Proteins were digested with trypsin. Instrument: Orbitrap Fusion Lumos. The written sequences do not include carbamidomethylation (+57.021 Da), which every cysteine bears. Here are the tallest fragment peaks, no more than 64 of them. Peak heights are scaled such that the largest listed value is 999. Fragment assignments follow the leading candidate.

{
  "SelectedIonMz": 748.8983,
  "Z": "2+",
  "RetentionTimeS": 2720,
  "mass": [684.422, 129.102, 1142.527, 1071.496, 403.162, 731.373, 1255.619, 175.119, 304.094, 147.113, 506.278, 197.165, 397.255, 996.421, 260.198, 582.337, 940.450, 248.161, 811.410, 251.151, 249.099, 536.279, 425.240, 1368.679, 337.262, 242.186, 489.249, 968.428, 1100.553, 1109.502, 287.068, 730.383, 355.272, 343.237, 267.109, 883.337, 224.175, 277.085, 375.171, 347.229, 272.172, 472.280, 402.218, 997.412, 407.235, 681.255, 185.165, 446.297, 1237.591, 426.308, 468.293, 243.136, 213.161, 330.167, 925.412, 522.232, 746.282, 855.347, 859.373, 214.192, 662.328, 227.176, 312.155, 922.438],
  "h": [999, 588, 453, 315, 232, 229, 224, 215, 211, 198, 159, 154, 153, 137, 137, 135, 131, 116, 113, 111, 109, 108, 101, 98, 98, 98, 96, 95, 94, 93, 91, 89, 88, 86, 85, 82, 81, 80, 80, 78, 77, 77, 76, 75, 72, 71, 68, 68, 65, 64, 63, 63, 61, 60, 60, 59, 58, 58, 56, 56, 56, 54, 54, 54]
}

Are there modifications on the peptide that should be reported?
Nope.

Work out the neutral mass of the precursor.
1495.782 Da, i.e. (m/z − 1.00728) × 2.

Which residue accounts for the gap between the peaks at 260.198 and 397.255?
A difference of 137.057 is observed; it matches histidine (H), residue mass 137.059.

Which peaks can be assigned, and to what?
147.113 y1 | 260.198 y2 | 397.255 y3 | 468.293 y4 | 582.337 y5 | 811.410 y7 | 940.450 y8 | 1071.496 y9 | 1142.527 y10 | 1255.619 y11 | 242.186 b2 | 355.272 b3 | 426.308 b4 | 1100.553 b10 | 1237.591 b11 | 129.102 y1-H2O | 922.438 y8-H2O | 224.175 b2-H2O | 337.262 b3-H2O | 214.192 a2

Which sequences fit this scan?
{"KLIAMENDNAHLK": "99%"}

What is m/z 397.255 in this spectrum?
The signal at m/z 397.255 is annotated y3: the last 3 residues (HLK), charge 1+.

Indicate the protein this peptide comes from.
Uncharacterized protein (g.25278, A0A1B6GQI8, Cuerna arida), residues 613 to 625 (shared; other genes: 2).

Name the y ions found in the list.
y1, y2, y3, y4, y5, y7, y8, y9, y10 and y11.